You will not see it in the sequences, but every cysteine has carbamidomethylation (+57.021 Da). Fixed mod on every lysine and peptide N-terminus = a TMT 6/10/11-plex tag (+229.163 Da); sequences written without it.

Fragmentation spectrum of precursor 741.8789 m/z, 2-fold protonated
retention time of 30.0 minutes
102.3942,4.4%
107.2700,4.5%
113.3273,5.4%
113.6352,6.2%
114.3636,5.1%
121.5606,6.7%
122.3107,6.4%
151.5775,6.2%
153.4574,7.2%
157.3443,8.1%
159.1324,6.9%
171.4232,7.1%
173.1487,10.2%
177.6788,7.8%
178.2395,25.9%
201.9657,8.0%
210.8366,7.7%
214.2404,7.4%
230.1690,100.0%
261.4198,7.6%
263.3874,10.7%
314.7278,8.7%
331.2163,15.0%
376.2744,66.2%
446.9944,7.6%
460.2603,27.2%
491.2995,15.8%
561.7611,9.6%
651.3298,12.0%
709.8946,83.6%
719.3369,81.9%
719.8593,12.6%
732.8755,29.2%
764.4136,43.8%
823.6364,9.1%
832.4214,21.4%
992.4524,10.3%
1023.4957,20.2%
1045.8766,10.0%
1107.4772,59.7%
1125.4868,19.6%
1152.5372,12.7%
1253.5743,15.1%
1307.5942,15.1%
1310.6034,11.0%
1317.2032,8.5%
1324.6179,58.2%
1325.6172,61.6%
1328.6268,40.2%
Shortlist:
1. TEGSDLCDK (0.99)
Mods: only the fixed ones
Formula: C55[13C]8H105N13[15N]2O23S
Theoretical neutral mass: 1481.7438 Da
Share of listed intensity explained: 49%
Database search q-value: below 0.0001
Protein: Dolichyl-diphosphooligosaccharide--protein glycosyltransferase subunit 1 (RPN1, A0ABI7X044)
Position in protein: 539-547
Protein's organism: Felis catus
Order not fixed by the main ion series: G3-D5
Peaks accounted for: intact tag 230.1690 | b(1) 331.2163 | y(1) 376.2744 | b(2) 460.2603 | y(2) 491.2995 | y(3) 651.3298 | b(5) 719.3369 | p-H2O 2+ 732.8755 | y(4) 764.4136 | b(6) 832.4214 | b(7) 992.4524 | y(7) 1023.4957 | b(8) 1107.4772 | y(8) 1152.5372

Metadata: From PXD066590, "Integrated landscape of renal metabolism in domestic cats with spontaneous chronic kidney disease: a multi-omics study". The sample was taken from Felis catus. Sample details: material: kidney cortex. Proteins were proteolysed with trypsin. Mass spectrometer: Orbitrap Fusion Lumos.